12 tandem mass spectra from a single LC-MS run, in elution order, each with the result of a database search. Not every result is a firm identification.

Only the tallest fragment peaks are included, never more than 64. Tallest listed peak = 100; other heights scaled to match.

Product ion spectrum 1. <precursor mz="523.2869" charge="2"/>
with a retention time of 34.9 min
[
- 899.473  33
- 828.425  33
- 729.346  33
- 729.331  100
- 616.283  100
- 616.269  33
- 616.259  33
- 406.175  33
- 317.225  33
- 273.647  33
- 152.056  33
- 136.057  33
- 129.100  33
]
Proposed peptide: TRDNEIVAK, good
Calculated monoisotopic mass: 1044.5564 Da
Residues the ladder does not order: T1-E5
Ion assignments: 616.269: b5, 729.346: b6, 828.425: b7, 899.473: b8

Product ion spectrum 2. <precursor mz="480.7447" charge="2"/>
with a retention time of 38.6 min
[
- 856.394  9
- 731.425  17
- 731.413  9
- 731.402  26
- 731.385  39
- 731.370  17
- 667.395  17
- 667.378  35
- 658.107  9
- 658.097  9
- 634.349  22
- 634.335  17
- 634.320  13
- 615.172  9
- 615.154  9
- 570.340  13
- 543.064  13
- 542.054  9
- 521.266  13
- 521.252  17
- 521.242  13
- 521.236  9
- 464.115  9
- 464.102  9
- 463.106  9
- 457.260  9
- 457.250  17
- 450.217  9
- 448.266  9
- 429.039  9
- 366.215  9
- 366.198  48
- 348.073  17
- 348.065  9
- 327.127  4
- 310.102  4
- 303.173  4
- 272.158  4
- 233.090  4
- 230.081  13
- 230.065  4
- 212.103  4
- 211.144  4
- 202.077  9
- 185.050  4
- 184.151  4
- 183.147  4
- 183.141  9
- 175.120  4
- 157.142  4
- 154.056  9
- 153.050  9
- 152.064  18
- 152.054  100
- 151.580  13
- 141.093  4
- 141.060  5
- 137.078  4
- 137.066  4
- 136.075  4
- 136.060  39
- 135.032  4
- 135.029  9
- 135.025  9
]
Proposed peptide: NDPLAM(ox)QR, fair
Ion assignments: 175.120: y1, 303.173: y2, 450.217: y3, 521.252: y4, 634.335: y5, 731.385: y6, 366.198: y6^2, 230.081: b2, 327.127: b3, 457.250: y4-CH4SO, 570.340: y5-CH4SO, 667.395: y6-CH4SO, 310.102: b3-NH3

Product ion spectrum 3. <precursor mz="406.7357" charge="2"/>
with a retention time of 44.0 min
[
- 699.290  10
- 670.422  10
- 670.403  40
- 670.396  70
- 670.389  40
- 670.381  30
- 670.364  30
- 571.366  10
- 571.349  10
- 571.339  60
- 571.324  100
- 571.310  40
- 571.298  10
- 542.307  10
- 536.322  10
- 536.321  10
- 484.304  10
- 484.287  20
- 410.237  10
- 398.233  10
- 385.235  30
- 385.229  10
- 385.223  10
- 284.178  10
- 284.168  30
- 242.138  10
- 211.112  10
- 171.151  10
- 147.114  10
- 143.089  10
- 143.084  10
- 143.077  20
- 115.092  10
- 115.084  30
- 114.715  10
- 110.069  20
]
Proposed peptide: AAVAPQQK, tentative
Ion assignments: 147.114: y1, 571.324: y5, 670.389: y6, 143.084: b2, 410.237: b5, 385.223: y3-H2O

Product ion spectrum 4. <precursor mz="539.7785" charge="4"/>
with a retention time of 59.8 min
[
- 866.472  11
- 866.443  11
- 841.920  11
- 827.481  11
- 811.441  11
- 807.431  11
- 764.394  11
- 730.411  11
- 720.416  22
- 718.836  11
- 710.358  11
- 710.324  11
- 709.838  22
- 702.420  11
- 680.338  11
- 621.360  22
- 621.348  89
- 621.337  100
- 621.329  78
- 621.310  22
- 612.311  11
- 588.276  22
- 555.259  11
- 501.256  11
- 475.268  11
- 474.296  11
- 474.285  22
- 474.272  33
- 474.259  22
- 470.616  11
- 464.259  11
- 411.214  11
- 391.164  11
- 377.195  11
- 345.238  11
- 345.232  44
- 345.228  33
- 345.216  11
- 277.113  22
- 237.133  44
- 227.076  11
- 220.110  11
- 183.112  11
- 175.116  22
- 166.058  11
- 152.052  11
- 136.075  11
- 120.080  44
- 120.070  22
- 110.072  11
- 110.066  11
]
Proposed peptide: VHVM(ox)SHALHYGTSVFEGIR, good
Calculated monoisotopic mass: 2155.0633 Da
Residues the ladder does not order: V1-H2, V3-T12, G17-I18
Ion assignments: 175.116: y1, 345.228: y3, 474.272: y4, 621.337: y5, 720.416: y6, 807.431: y7, 237.133: b2, 718.836: b13^2, 841.920: b15^2, 474.259: y9-H2O^2, 110.066: b2-H2O^2, 709.838: b13-H2O^2, 110.072: imm H, 120.080: imm F, 136.075: imm Y

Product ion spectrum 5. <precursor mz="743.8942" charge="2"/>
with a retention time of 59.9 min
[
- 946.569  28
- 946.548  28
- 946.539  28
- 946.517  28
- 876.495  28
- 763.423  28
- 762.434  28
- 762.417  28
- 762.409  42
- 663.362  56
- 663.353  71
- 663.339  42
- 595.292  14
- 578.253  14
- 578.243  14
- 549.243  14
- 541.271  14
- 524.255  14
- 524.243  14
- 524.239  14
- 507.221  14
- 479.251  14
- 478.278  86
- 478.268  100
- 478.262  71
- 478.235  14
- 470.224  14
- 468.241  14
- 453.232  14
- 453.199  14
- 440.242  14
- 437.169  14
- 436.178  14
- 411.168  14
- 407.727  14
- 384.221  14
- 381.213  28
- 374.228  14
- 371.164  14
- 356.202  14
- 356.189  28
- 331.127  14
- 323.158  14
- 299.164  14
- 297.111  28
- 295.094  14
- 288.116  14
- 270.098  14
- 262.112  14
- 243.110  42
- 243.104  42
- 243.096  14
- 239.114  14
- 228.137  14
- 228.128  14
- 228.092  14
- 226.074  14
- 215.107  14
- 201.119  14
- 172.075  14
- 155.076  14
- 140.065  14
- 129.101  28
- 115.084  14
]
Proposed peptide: NGALNAAIVGQPAYK, good
Calculated monoisotopic mass: 1485.7940 Da
Residues the ladder does not order: N1-G2, N5-A6, A7-I8, G10-Q11, A13-K15
Ion assignments: 381.213: y3, 478.268: y4, 663.339: y6, 762.417: y7, 946.539: y9, 172.075: b2, 243.110: b3, 356.189: b4, 541.271: b6, 129.101: y1-H2O, 524.243: b6-NH3, 595.292: b7-NH3

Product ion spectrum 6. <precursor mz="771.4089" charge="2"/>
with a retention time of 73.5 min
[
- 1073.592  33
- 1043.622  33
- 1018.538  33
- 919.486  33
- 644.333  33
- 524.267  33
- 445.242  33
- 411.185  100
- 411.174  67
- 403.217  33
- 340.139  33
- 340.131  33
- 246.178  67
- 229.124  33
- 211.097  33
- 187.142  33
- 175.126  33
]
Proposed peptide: (pyro)-QVEALVEASKEEVK, good
Calculated monoisotopic mass: 1540.7985 Da
Residues the ladder does not order: Q1-A4, V6-E12, V13-K14
Ion assignments: 246.178: y2, 1018.538: y9, 411.185: b4, 524.267: b5

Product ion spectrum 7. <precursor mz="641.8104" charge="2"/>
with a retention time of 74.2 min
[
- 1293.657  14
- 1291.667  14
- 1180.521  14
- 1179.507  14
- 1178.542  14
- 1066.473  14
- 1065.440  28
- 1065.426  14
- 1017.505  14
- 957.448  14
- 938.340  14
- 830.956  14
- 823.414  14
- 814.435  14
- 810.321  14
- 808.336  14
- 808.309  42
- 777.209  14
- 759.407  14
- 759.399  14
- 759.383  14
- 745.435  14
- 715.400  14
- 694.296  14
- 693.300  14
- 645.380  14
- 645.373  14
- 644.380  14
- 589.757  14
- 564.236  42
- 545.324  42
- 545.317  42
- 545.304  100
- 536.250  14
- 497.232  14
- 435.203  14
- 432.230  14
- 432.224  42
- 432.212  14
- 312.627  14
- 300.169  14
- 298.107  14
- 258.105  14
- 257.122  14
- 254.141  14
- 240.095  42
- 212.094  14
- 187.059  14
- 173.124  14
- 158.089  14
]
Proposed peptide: no reliable match

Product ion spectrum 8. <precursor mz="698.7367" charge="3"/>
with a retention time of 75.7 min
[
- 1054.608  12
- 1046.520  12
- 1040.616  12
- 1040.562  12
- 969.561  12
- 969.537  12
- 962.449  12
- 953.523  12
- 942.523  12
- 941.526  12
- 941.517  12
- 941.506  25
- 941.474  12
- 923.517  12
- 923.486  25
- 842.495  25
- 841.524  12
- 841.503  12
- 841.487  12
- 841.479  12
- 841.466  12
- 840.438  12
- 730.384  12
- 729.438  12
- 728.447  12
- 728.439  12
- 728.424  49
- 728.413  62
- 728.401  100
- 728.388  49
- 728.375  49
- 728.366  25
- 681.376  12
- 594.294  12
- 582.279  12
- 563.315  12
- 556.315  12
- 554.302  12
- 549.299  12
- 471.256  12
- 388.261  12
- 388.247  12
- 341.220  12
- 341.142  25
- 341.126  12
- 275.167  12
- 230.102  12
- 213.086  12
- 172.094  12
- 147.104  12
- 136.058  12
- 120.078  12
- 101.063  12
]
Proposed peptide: AVNDGKLAATIAQLPDQIGAK, good
Calculated monoisotopic mass: 2093.1481 Da
Residues the ladder does not order: A1-T10, P15-Q17, G19-K21
Ion assignments: 275.167: y3, 388.261: y4, 728.388: y7, 841.479: y8, 969.537: y9, 1040.562: y10, 941.506: b10, 471.256: b10^2, 1054.608: b11, 563.315: b12^2, 953.523: y19-H2O^2, 923.486: b10-H2O, 554.302: b12-H2O^2

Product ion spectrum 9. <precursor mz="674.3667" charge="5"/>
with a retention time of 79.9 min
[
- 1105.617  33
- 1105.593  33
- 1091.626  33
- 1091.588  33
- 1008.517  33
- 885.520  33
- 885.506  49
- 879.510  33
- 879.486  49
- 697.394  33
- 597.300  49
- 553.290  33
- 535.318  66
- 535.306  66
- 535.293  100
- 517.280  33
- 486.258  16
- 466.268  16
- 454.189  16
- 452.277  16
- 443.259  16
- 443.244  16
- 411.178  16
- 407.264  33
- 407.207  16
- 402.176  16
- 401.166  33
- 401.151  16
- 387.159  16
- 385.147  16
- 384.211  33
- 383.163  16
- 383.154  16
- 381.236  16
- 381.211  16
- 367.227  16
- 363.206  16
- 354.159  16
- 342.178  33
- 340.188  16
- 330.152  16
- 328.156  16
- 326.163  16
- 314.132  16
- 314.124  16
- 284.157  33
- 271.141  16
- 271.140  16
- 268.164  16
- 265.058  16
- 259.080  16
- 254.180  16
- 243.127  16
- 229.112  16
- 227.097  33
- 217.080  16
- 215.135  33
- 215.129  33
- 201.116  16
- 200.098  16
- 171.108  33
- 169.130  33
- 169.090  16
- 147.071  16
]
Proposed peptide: GKSDLITVAVEPTDSPVIAQALAGEELKPGPHK, tentative
Ion assignments: 535.293: y5, 1091.588: y10, 879.510: y17^2, 885.506: b9, 443.259: b9^2, 697.394: b7-H2O

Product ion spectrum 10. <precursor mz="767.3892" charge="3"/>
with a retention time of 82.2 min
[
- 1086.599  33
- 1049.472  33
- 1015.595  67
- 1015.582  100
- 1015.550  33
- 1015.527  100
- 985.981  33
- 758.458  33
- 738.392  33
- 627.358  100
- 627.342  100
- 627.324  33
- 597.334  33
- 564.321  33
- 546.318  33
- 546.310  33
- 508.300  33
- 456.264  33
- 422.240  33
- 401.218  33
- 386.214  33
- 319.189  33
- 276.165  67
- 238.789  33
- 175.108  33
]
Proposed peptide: no reliable match

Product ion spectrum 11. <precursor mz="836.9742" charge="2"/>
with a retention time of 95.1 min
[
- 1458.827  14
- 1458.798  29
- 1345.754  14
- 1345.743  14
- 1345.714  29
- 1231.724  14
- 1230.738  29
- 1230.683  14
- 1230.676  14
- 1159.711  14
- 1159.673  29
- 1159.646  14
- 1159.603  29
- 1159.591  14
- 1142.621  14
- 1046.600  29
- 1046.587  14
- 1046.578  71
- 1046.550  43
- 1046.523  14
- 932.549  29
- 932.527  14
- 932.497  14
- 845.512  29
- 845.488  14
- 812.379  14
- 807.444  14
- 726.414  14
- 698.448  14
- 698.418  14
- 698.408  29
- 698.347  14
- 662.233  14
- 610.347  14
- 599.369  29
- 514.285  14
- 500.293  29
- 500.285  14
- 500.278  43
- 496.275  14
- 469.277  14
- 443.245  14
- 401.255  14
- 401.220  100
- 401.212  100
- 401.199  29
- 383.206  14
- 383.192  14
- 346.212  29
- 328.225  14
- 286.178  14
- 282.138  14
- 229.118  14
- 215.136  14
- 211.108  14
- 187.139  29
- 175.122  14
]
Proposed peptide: unidentified

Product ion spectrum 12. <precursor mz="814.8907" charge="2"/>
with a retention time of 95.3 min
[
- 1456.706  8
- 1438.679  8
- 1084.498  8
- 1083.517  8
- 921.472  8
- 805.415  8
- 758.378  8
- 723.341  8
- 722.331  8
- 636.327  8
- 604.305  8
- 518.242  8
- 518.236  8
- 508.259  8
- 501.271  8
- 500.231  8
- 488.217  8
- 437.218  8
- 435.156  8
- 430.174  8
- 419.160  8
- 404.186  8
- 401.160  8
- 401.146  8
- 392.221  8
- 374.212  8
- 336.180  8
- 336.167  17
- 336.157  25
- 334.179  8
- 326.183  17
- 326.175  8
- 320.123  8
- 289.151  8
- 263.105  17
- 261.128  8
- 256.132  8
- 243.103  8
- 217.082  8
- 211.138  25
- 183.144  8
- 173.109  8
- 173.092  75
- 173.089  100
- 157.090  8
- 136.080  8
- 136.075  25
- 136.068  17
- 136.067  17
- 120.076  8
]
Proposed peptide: no peptide assigned

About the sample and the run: The sample was digested using trypsin. Spectra from TripleTOF 5600.